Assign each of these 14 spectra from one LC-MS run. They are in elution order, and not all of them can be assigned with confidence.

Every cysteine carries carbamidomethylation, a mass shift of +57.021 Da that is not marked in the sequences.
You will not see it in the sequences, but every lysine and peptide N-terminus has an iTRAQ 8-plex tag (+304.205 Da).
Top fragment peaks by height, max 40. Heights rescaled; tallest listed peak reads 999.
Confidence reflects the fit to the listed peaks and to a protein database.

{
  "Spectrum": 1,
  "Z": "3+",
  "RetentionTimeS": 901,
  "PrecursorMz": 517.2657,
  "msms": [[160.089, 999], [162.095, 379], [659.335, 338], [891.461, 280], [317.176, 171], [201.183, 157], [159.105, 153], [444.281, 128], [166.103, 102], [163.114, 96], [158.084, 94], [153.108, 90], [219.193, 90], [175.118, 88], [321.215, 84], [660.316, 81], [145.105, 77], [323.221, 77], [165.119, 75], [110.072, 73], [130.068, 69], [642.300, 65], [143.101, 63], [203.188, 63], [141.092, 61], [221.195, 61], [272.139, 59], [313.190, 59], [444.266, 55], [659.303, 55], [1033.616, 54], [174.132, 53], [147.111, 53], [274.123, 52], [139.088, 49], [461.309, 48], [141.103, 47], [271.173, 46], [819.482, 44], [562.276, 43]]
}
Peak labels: y1 at 175.12 | y4 at 562.28 | y5 at 659.34 | b1 at 461.31 | b5 at 891.46 | y2-NH3 at 272.14 | y5-NH3 at 642.30 | b2-NH3²⁺ at 271.17
Possible identities:
1) RPMSDPSWNR | high, 90%
Residues the ladder does not order: P2-D5, S7-N9

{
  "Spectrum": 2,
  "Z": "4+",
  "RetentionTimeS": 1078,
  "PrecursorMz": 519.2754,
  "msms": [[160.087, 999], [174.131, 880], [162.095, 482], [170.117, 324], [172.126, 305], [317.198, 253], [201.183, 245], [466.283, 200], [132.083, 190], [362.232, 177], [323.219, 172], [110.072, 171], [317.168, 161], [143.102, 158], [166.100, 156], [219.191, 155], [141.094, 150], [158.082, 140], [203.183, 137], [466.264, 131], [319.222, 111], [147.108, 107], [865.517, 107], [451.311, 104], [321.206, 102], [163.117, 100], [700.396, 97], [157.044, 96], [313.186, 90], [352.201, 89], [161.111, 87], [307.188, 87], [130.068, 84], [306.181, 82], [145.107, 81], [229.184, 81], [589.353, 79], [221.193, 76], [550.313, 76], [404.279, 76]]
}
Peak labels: y4 at 466.28 | y6 at 700.40 | b1 at 362.23 | b3 at 589.35 | y3-NH3 at 352.20 | imm H at 110.07
Possible identities:
1) GLNSWQQQQPHPPPR | high, 90%
Residues the ladder does not order: L2-N3, S4-Q9, P10-H11, P12-R15

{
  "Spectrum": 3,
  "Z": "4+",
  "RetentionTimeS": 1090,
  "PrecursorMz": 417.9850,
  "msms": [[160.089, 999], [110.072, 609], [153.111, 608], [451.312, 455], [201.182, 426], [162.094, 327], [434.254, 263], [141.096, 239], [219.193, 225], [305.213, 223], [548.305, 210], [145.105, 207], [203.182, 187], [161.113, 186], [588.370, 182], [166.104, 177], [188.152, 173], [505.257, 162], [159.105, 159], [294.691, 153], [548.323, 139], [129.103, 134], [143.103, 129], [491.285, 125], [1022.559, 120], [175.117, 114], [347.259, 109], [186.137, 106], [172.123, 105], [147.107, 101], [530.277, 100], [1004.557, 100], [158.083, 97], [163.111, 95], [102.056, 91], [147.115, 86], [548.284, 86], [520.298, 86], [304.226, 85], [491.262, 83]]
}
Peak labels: y1 at 451.31 | y2 at 588.37 | y2²⁺ at 294.69 | y6 at 1022.56 | b1 at 434.25 | b2 at 491.29 | b3 at 548.31 | y6-H2O at 1004.56 | a3 at 520.30 | imm E at 102.06 | imm H at 110.07 | tag ion at 305.21
Possible identities:
1) EGGVESAFHK | very high, 99%
Residues the ladder does not order: E5-F8

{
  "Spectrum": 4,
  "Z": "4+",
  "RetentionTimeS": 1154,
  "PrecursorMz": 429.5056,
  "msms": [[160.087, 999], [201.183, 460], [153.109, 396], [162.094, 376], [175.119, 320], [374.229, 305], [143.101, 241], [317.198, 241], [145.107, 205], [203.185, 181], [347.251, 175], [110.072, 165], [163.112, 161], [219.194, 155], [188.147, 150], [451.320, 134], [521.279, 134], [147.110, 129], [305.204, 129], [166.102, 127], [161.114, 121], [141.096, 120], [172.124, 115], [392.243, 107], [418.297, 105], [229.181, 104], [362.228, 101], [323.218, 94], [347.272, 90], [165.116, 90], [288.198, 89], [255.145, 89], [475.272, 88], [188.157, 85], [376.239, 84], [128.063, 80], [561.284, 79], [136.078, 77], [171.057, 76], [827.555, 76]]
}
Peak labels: y1 at 175.12 | y2 at 288.20 | b1 at 392.24 | b2 at 521.28
Possible identities:
1) SEVDM[+15.9949]LKIR | high, 90%
Residues the ladder does not order: V3-K7

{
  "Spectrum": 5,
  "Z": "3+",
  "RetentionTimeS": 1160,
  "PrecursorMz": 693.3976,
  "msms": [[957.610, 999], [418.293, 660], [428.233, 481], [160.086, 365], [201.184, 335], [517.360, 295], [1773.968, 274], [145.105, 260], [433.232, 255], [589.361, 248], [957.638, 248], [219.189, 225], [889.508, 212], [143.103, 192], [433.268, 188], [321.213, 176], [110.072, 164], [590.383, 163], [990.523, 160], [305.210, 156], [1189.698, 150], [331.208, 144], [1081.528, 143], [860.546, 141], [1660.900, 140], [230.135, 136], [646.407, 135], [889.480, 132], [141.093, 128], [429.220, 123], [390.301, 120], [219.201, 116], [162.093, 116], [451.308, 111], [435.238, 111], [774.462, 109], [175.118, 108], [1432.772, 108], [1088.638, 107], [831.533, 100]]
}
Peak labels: y1 at 175.12 | y3 at 331.21 | y5 at 860.55 | y6 at 957.61 | y7 at 1088.64 | y8 at 1189.70 | y10 at 1432.77 | y12 at 1660.90 | b1 at 418.29 | b2 at 517.36 | b3 at 646.41 | b4 at 774.46 | b5 at 889.48 | b6 at 990.52 | a1 at 390.30 | tag ion at 305.21
Possible identities:
1) IVEQDTMPPKGVR | very high, 99%
Residues the ladder does not order: P9-K10, G11-V12

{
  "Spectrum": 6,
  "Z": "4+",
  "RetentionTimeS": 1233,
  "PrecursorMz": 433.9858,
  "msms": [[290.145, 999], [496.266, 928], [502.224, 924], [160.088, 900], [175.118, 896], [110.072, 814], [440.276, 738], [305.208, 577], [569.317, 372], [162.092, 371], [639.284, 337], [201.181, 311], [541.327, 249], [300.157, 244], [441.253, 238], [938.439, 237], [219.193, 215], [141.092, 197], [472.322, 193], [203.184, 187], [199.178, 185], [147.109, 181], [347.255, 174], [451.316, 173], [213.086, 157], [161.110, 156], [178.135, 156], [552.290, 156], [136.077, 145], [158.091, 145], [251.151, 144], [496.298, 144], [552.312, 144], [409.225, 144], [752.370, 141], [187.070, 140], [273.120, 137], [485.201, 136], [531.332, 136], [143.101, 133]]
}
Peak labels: y1 at 175.12 | y2 at 290.15 | y4 at 502.22 | y5 at 639.28 | y6 at 752.37 | y8 at 938.44 | b2 at 569.32 | y1-NH3 at 158.09 | y2-NH3 at 273.12 | y4-NH3 at 485.20 | a2 at 541.33 | internal GE at 187.07 | internal PD at 213.09 | internal LH at 251.15 | internal IGE at 300.16 | imm H at 110.07 | imm Y at 136.08
Possible identities:
1) TYIIGELHPDDR | very high, 99%
Residues the ladder does not order: T1-Y2, G5-E6, P9-D10

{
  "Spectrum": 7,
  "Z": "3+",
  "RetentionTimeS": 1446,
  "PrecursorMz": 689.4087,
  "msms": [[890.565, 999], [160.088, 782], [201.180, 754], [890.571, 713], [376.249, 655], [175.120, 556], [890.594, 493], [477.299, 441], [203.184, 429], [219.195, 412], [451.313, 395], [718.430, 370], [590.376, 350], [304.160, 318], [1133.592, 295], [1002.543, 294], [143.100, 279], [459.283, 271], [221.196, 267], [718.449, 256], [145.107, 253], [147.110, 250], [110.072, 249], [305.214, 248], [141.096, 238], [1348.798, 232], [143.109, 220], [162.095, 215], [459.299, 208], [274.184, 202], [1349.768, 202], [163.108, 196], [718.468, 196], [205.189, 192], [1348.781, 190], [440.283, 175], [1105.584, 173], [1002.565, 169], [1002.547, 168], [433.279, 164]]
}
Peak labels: y1 at 175.12 | y2 at 274.18 | y5 at 890.57 | y9 at 1348.78 | b1 at 376.25 | b2 at 477.30 | b3 at 590.38 | b4 at 718.45 | b2-H2O at 459.28 | tag ion at 305.21
Possible identities:
1) ATIQPVFDPSKVR | very high, 99%
Residues the ladder does not order: P5-D8, P9-K11

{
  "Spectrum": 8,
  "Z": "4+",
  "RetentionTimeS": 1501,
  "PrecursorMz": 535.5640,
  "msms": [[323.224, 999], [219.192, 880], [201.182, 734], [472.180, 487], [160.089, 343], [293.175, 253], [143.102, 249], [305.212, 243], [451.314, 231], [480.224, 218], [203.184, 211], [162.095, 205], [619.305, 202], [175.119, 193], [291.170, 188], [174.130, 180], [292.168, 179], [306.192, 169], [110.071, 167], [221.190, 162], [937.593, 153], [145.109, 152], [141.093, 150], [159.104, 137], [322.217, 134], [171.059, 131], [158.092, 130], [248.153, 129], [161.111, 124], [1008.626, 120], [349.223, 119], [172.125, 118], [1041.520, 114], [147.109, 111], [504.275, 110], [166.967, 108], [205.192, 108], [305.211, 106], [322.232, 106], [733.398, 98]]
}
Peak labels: y1 at 175.12 | y4 at 504.28 | y5 at 619.31 | b3 at 937.59 | b4 at 1008.63 | y1-NH3 at 158.09 | tag ion at 305.21
Possible identities:
1) KAEAVVNTVDISER | high, 90%
Residues the ladder does not order: K1-E3, V5-V9, I11-E13

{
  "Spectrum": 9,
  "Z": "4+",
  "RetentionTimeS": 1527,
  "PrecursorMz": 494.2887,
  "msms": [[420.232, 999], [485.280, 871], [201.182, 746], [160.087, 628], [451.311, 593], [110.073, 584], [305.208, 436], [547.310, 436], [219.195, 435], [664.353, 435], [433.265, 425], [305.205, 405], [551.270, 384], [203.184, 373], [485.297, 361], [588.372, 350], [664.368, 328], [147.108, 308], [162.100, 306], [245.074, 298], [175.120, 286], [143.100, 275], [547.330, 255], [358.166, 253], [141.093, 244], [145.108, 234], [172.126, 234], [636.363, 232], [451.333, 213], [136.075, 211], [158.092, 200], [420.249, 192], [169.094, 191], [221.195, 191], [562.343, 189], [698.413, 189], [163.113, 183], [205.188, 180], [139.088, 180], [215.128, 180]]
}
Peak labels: y1 at 451.31 | y2 at 588.37 | b1 at 433.27 | b2 at 547.31 | imm H at 110.07
Possible identities:
1) QNLDEILQQHK | low, 55%
2) LERELESLRIQQR | very low, 5%
3) other | low, 40%
Different peptides fit this precursor.

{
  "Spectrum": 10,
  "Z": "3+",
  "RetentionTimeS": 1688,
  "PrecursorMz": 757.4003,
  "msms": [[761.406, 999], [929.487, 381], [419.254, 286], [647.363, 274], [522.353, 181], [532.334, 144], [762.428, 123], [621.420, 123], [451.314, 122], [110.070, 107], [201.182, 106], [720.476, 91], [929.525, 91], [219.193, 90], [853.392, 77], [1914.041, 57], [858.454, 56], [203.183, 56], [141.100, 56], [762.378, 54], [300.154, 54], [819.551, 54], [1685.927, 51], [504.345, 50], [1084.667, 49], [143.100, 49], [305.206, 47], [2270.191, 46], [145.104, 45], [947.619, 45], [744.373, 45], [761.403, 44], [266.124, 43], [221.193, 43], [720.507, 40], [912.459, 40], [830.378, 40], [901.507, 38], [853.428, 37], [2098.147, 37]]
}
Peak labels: y7 at 853.39 | b3 at 532.33 | a3 at 504.35 | prec at 2270.19 | imm H at 110.07
Possible identities:
1) GLGHGVDLNHIYGETLDR | low, 60%
2) GGLDGPPGDPGQPGSPGAK at M+1 | very low, 15%
3) other | very low, 25%
Different peptides fit this precursor.

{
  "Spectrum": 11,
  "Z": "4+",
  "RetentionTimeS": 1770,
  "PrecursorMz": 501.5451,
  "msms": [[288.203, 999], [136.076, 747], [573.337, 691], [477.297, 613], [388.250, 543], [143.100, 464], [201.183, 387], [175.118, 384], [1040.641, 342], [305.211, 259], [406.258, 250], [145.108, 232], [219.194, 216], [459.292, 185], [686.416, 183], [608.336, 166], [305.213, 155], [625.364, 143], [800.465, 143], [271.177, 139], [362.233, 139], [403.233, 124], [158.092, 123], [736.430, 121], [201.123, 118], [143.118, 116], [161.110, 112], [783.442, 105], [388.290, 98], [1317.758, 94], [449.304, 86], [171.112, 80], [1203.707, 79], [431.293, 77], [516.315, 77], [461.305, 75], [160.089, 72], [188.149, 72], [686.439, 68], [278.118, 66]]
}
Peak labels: y1 at 175.12 | y2 at 288.20 | y3 at 403.23 | y4 at 516.32 | y5 at 573.34 | y6 at 686.42 | y7 at 800.47 | b1 at 406.26 | b2 at 477.30 | b3 at 608.34 | b4 at 1040.64 | b5 at 1203.71 | b6 at 1317.76 | y1-NH3 at 158.09 | y2-NH3 at 271.18 | y7-NH3 at 783.44 | b2-H2O at 459.29 | a2 at 449.30 | internal LG-CO at 143.12 | internal LG at 171.11 | imm Y at 136.08 | tag ion at 305.21
Possible identities:
1) TAMKYNLGLDLR | very high, 99%
Residues the ladder does not order: none

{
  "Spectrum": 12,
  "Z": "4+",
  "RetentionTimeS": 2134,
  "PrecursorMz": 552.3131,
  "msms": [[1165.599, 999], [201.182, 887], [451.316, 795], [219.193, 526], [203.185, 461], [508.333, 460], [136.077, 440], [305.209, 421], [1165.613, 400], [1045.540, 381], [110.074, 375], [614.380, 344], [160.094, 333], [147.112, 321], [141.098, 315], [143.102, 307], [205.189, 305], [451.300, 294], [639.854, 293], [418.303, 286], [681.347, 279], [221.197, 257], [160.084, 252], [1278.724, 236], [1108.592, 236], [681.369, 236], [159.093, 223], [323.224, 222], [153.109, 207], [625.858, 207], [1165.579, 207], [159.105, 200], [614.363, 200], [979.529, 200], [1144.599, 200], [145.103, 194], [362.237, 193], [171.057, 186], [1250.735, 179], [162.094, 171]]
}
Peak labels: y1 at 451.32 | y2 at 614.38 | b6 at 1108.59 | b7 at 1165.61 | b8²⁺ at 639.85 | imm Y at 136.08 | tag ion at 305.21
Possible identities:
1) LREFEEGLVSQYK | very high, 99%
Residues the ladder does not order: L1-E6, V9-Q11

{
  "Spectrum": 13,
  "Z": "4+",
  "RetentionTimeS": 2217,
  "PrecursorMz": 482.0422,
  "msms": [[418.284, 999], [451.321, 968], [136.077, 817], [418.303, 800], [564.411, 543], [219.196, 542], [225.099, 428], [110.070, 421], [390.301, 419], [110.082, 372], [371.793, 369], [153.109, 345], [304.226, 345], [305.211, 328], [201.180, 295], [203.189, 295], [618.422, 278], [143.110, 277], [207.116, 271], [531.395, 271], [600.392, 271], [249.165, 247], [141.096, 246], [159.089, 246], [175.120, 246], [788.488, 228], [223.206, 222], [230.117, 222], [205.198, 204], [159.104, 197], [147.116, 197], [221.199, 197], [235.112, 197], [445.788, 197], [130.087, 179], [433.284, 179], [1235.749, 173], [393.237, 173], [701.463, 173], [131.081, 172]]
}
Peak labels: y1 at 451.32 | y2 at 564.41 | y3 at 701.46 | y4 at 788.49 | b1 at 418.30 | b2 at 531.40 | b3 at 618.42 | b3-H2O at 600.39 | a1 at 390.30 | internal SAA at 230.12 | imm H at 110.07 | imm Y at 136.08
Possible identities:
1) LLSAAYITSHLK | high, 90%
Residues the ladder does not order: A4-T8

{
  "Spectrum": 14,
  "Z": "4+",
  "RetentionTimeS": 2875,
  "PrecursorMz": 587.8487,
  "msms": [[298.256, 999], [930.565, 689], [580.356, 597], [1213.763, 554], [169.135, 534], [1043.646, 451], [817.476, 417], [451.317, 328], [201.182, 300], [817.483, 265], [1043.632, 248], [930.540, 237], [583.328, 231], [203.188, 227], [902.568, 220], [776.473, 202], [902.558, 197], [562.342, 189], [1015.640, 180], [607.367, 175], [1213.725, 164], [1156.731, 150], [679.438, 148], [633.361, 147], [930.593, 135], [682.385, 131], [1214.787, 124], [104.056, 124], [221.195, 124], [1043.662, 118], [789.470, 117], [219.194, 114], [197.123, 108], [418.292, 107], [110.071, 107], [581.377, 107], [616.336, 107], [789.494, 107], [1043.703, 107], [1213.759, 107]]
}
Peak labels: y1 at 451.32 | y2 at 580.36 | y4 at 776.47 | b3 at 633.36 | b5 at 817.48 | b6 at 930.57 | b7 at 1043.65 | b8 at 1156.73 | b9 at 1213.76 | y2-H2O at 562.34 | b3-NH3 at 616.34 | a6 at 902.57
Possible identities:
1) GRDLAILLGMLDPVEK | very high, 99%
Residues the ladder does not order: G1-D3, L4-A5, M10-D12, P13-V14

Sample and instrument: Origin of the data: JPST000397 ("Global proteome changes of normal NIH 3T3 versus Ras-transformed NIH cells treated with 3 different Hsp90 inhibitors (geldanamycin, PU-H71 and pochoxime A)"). Sample organism: Mus musculus. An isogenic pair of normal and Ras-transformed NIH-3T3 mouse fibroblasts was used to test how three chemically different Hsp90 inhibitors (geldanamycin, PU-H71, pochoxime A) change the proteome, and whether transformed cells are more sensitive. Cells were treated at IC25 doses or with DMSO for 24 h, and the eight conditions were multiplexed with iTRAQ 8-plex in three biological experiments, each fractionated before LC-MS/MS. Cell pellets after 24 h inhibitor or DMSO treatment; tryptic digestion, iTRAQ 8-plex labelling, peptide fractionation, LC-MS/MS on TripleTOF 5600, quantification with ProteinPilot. Conditions of this sample: material: cultured fibroblast cells; time: 24 h treatment; medium: DMEM with 10% fetal bovine serum; mixed in run: normal NIH-3T3 and Ras-transformed NIH-3T3 cells treated with vehicle (DMSO), geldanamycin, PU-H71 or pochoxime A. Peptides were produced with trypsin as the protease. Instrument for these spectra: TripleTOF 5600.